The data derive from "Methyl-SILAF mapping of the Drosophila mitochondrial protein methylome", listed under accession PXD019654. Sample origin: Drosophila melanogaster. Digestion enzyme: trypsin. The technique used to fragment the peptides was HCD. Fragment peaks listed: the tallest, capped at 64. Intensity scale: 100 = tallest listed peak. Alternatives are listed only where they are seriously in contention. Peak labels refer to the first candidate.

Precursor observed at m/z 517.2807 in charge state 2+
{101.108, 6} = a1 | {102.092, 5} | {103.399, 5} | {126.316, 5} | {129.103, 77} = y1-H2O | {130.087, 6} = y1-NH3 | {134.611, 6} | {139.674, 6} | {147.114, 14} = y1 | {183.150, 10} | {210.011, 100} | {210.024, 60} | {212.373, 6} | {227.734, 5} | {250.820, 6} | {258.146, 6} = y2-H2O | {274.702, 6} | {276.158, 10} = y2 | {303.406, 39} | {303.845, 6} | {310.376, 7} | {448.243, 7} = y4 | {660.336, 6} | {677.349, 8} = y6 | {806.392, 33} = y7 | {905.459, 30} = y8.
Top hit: KVEQTTAEK
Confidence: high, 99%
Molecular formula: C43H76N12O17 | Mass error: +1.7 ppm | Explained intensity: 41% | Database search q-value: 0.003 | From protein: GH17623p (CG3364, Q7K332) | Position in protein: 195-203 | Protein's organism: Drosophila melanogaster | Precursor neutral mass: 1032.547 Da | Order not shown by the fragments: Q4-T5, T6-A7